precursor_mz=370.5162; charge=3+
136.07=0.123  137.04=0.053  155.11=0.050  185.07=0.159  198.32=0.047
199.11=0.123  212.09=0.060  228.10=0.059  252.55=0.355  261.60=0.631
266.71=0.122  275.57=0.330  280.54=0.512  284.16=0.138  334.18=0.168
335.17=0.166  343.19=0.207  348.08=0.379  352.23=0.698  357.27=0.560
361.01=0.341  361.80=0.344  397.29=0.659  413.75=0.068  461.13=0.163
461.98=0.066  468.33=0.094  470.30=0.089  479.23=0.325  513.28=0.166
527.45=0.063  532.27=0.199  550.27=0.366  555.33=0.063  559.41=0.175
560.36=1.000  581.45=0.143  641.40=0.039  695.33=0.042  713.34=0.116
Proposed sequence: EHDPAYIEK[+8.0142]
Reliability: very strong, 99%
Next best: none close
Modifications: a heavy SILAC label on K9 | Calculated mass: 1108.5280 Da | Share of listed intensity explained: 49% | Backbone bonds with an ion: 5 of 8 | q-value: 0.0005 | Source protein: Uncharacterized protein (NWMN_0651, A0A0H3K7G8) | Residues: 82-90 | Organism: Staphylococcus aureus | Observed mass: 1108.527 Da | Stretches of unproven order: E1-P4
Assignments:
immonium Y 136.07
y1 155.11
y3^2+ 199.11
b5-H2O^2+ 266.71
b5^2+ 275.57
y4^2+ 280.54
y2 284.16
b6^2+ 357.27
y3 397.29
b4 479.23
b5-H2O 532.27
b5 550.27
y4 560.36
b6-H2O 695.33
b6 713.34

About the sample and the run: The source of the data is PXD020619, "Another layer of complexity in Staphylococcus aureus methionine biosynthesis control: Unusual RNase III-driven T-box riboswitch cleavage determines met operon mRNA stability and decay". Species: Staphylococcus aureus subsp. aureus str. Newman. Experimental condition: strain: Newman; material: cells; medium: chemically defined medium without methionine; treatment: methionine addition after methionine deprivation; dose: 10 mM methionine. The proteins underwent trypsin digestion. Fragments were measured at unit resolution, so match them within 0.5 m/z.